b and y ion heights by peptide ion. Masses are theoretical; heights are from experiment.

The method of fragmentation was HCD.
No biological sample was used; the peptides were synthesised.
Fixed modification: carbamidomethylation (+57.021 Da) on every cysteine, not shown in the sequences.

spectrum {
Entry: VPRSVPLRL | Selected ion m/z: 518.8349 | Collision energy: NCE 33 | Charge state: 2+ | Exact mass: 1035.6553
mz,Height,assignment
132.102,17,y1
197.128,10,b2
288.203,10,y2
318.695,19,b6^2+
353.230,23,b3
420.774,30,y7^2+
440.262,17,b4
453.288,100,b8^2+
469.301,54,y8^2+
498.340,40,y4
539.330,78,b5
597.408,18,y5
684.440,87,y6
749.467,67,b7
}

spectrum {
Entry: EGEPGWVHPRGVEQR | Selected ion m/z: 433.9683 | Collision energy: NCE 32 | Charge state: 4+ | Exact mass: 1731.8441
mz,Height,assignment
175.119,5,y1
187.071,5,b2
281.159,1,y7^3+
303.178,19,y2
316.114,1,b3
326.846,6,y8^3+
359.869,4,y9^3+
372.709,2,y6^2+
421.236,59,y7^2+
421.895,3,y10^3+
432.220,1,y3
440.902,14,y11^3+
473.253,36,y12^3+
489.765,55,y8^2+
531.289,2,y4
539.299,65,y9^2+
588.310,4,y5
632.339,31,y10^2+
660.850,100,y11^2+
709.376,6,y12^2+
841.464,1,y7
}

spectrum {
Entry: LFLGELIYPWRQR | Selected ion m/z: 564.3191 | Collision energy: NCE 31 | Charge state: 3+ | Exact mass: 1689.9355
mz,Height,assignment
175.119,9,y1
261.160,22,b2
453.241,3,y6^2+
509.783,3,y7^2+
566.325,10,y8^2+
630.846,9,y9^2+
659.357,49,y10^2+
715.899,100,y11^2+
789.433,25,y12^2+
}

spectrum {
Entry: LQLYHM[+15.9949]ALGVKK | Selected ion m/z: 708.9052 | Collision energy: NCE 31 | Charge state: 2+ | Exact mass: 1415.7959
mz,Height,assignment
147.113,32,y1
242.150,100,b2
275.208,34,y2
355.234,36,b3
374.276,3,y3
431.298,16,y4
437.218,2,b7^2+
450.260,10,y8^2+
518.297,4,b4
531.792,7,y9^2+
544.382,6,y5
588.334,31,y10^2+
615.419,12,y6
652.363,11,y11^2+
655.356,10,b5
762.454,14,y7
802.392,9,b6
873.429,9,b7
899.513,26,y8
986.513,8,b8
1043.534,14,b9
1062.576,24,y9
1142.603,17,b10
1175.661,24,y10
}

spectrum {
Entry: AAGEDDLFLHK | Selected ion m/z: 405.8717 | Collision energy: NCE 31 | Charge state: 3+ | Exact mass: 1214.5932
mz,Height,assignment
143.081,47,b2
147.113,57,y1
284.172,100,y2
329.208,5,y5^2+
386.721,6,y6^2+
397.256,45,y3
444.235,24,y7^2+
508.756,15,y8^2+
537.267,54,y9^2+
544.324,71,y4
572.785,14,y10^2+
657.408,41,y5
772.435,30,y6
887.462,76,y7
1016.505,6,y8
1073.526,9,y9
}

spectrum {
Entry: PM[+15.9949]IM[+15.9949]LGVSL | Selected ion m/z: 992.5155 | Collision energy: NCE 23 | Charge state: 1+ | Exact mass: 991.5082
mz,Height,assignment
245.095,3,b2
358.180,10,b3
488.308,2,y5
505.215,30,b4
618.299,36,b5
635.343,10,y6
675.320,18,b6
748.427,10,y7
774.389,100,b7
861.421,35,b8
895.463,1,y8
}

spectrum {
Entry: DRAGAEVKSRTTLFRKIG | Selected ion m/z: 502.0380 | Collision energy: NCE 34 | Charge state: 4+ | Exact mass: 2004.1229
mz,Height,assignment
159.113,3,y3^2+
189.123,7,y2
272.135,5,b2
300.640,3,b6^2+
317.218,5,y3
343.172,4,b3
367.240,2,y6^2+
400.194,24,b4
436.270,5,y11^3+
469.293,23,y12^3+
471.231,55,b5
535.986,2,y14^3+
546.338,3,y9^2+
589.854,71,y10^2+
600.274,86,b6
606.343,9,b16^3+
620.388,13,y5
653.901,100,y11^2+
699.342,8,b7
703.436,27,y12^2+
733.472,4,y6
767.957,7,y13^2+
935.567,3,y8
}

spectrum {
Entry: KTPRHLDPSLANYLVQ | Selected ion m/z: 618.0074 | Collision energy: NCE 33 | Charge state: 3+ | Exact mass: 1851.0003
mz,Height,assignment
147.076,67,y1
230.150,2,b2
242.156,1,b4^2+
246.145,22,y2
359.229,1,y3
424.741,4,b7^2+
516.783,4,b9^2+
522.292,1,y4
573.325,12,b10^2+
608.844,24,b11^2+
665.865,100,b12^2+
685.359,1,y12^2+
707.372,1,y6
747.397,76,b13^2+
803.939,37,b14^2+
848.474,18,b7
853.473,10,b15^2+
862.460,2,y15^2+
1145.643,1,b10
1216.680,1,b11
}

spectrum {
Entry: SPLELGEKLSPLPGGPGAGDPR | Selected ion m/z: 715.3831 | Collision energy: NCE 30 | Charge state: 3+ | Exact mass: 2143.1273
mz,Height,assignment
175.119,2,y1
185.092,5,b2
272.172,100,y2
298.176,6,b3
335.169,2,y7^2+
363.680,1,y8^2+
427.219,10,b4
440.717,16,y10^2+
444.220,1,y4
484.277,1,b9^2+
497.259,1,y11^2+
527.793,1,b10^2+
540.303,6,b5
545.786,1,y12^2+
572.279,1,y6
576.319,5,b11^2+
597.324,1,b6
632.861,3,b12^2+
669.331,6,y7
681.387,1,b13^2+
709.891,1,y15^2+
709.898,1,b14^2+
726.353,6,y8
726.367,6,b7
738.409,1,b15^2+
774.412,1,y16^2+
783.374,6,y9
802.923,3,y17^2+
850.965,1,b18^2+
854.462,2,b8
859.465,2,y18^2+
879.475,1,b19^2+
880.427,24,y10
923.987,2,y19^2+
936.989,1,b20^2+
967.546,5,b9
980.529,2,y20^2+
993.511,1,y11
1054.578,6,b10
1090.564,3,y12
1151.631,1,b11
1177.596,1,y13
1264.715,12,b12
1290.680,1,y14
1418.775,1,y15
1418.789,1,b14
1475.810,1,b15
}

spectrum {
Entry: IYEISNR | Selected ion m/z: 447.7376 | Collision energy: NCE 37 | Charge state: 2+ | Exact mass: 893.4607
mz,Height,assignment
175.119,38,y1
277.155,13,b2
289.162,7,y2
376.194,23,y3
406.197,5,b3
489.278,66,y4
618.321,100,y5
781.384,58,y6
}

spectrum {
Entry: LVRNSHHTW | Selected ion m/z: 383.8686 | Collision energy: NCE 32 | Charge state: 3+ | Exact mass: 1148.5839
mz,Height,assignment
205.097,31,y1
213.160,4,b2
306.145,24,y2
354.201,3,b6^2+
369.261,9,b3
422.730,10,b7^2+
443.204,7,y3
469.223,5,y7^2+
473.254,8,b8^2+
483.304,8,b4
518.757,12,y8^2+
570.336,11,b5
580.263,2,y4
707.395,100,b6
}

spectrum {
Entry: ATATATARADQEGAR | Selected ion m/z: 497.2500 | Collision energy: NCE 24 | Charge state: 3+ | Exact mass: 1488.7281
mz,Height,assignment
173.092,37,b2
175.119,1,y1
244.129,1,b3
280.643,1,y5^2+
303.178,1,y3
338.156,1,y6^2+
345.177,6,b4
372.704,1,b8^2+
408.222,1,b9^2+
416.214,3,b5
432.220,1,y4
451.726,2,y8^2+
465.736,1,b10^2+
487.244,8,y9^2+
517.262,1,b6
529.765,1,b11^2+
537.768,27,y10^2+
560.279,2,y5
573.286,36,y11^2+
623.810,52,y12^2+
659.329,100,y13^2+
675.306,1,y6
709.853,6,y14^2+
746.343,1,y7
}

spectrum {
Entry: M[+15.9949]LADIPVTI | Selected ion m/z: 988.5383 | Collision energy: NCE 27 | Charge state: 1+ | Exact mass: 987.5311
mz,Height,assignment
233.150,11,y2
261.127,24,b2
332.164,12,b3
332.218,1,y3
429.271,79,y4
447.191,100,b4
542.355,7,y5
560.275,46,b5
657.328,2,b6
728.419,2,y7
756.396,5,b7
857.444,3,b8
}

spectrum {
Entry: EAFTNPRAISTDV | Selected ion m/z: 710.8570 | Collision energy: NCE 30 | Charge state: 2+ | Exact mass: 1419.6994
mz,Height,assignment
118.086,15,y1
201.087,48,b2
233.113,57,y2
334.161,9,y3
348.155,12,b3
421.193,7,y4
449.203,5,b4
486.759,1,y9^2+
534.277,1,y5
537.283,1,y10^2+
544.280,1,b10^2+
563.246,2,b5
610.817,1,y11^2+
652.318,1,b12^2+
761.415,5,y7
816.400,4,b7
858.468,100,y8
887.437,8,b8
972.511,54,y9
1000.521,19,b9
1073.559,49,y10
1087.553,12,b10
1188.601,7,b11
1220.627,20,y11
1291.664,1,y12
1303.628,10,b12
}